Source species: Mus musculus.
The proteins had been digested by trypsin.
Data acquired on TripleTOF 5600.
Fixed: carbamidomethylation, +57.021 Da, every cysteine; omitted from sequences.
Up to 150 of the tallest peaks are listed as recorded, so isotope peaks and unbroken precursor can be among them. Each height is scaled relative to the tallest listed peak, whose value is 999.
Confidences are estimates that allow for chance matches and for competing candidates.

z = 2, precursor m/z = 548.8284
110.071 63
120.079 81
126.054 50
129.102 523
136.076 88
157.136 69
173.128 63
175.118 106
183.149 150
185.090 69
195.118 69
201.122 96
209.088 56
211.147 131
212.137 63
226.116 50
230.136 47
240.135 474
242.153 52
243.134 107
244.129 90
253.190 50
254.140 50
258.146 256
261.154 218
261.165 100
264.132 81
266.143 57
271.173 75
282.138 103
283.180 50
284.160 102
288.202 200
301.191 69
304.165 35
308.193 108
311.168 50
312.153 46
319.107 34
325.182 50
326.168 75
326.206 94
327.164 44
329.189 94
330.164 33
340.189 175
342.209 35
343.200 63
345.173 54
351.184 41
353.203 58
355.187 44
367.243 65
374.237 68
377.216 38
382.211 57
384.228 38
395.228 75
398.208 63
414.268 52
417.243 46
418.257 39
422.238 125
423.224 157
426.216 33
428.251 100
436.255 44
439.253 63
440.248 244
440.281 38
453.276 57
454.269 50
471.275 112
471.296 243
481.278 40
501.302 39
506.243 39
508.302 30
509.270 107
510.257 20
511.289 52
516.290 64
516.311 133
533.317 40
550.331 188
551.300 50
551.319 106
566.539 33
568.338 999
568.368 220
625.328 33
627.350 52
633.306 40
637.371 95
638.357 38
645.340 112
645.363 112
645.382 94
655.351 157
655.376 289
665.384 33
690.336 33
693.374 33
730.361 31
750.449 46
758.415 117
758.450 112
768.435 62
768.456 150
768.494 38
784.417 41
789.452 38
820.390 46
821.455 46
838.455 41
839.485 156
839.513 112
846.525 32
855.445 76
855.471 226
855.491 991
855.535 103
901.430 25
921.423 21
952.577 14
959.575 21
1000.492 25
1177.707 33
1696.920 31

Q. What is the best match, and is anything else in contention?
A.
#1 GSLALSPPLNK (confidence 0.90)

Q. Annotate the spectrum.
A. 129.102: y1-H2O | 240.135: b3-H2O | 244.129: y2-NH3 | 258.146: b3 | 261.154: y2 | 308.193: internal PPL | 311.168: b4-H2O | 329.189: b4 | 374.237: y3 | 395.228: internal LSPP | 422.238: internal PPLN | 453.276: y4-H2O | 454.269: y4-NH3 | 471.296: y4 | 511.289: b6-H2O | 551.319: y5-NH3 | 568.338: y5 | 637.371: y6-H2O | 638.357: y6-NH3 | 655.376: y6 | 750.449: y7-H2O | 768.456: y7 | 839.485: y8 | 952.577: y9